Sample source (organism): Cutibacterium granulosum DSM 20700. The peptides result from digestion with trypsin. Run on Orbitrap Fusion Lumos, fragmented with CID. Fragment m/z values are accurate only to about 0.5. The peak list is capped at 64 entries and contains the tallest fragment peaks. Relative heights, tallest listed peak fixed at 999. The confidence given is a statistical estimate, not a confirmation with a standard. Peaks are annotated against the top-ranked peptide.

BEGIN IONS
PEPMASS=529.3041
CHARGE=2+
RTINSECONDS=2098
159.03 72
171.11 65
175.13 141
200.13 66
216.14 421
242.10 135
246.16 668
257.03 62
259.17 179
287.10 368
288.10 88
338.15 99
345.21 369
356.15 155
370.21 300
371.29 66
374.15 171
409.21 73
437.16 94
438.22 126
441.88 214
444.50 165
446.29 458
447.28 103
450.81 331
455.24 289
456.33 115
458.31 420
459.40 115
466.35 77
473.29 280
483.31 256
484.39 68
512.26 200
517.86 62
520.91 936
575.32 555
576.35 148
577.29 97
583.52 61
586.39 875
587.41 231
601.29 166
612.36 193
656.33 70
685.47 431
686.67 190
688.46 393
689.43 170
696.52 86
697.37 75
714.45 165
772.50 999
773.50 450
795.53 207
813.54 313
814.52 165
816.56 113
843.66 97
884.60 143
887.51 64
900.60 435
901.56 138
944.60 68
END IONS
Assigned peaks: y1 (175.13), y4 (446.29), y5 (575.32), y6 (688.46), y7 (816.56), y7(2+) (409.21), y8 (887.51), y8(2+) (444.50), y9 (944.60), b2 (171.11), b3 (242.10), b4 (370.21), b5 (483.31), b6 (612.36), b5-17 (466.35), y4 isotope (447.28), b5 isotope (484.39), y5 isotope (576.35), y6 isotope (689.43)
Shortlist:
1. LGAQLEGTLR, 99%
Mods: none; Formula: C45H80N14O15; Calculated mass: 1056.5928 Da; Bonds covered: 7 of 9; Species: Cutibacterium granulosum; Precursor neutral mass: 1056.594 Da; Order not fixed by the main ion series: G7-L9